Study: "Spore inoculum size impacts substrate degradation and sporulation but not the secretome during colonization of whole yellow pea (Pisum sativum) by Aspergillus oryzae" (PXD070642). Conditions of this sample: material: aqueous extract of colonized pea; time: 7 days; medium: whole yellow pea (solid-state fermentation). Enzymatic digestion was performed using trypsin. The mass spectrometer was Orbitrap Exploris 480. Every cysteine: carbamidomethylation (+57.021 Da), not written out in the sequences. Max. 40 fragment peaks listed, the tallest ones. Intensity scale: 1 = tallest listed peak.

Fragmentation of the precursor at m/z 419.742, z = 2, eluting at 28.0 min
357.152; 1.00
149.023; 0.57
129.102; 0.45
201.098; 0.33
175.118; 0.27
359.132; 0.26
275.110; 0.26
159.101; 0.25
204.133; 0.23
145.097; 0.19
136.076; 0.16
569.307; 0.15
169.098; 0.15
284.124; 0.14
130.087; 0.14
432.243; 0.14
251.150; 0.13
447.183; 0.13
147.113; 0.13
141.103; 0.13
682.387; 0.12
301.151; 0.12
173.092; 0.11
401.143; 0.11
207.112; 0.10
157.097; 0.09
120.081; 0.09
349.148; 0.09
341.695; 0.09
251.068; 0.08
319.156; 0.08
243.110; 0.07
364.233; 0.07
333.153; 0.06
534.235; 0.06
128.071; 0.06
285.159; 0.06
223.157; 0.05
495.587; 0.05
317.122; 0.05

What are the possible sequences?
GVLHIDGK [firm, 99%]

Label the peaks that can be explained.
{"147.113": "y1", "204.133": "y2", "319.156": "y3", "432.243": "y4", "569.307": "y5", "285.159": "y5 2+", "682.387": "y6", "341.695": "y6 2+", "157.097": "b2", "130.087": "y1-NH3", "301.151": "y3-H2O", "129.102": "a2", "364.233": "internal-LHI"}

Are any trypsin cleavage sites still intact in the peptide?
None were missed.

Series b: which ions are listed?
b2.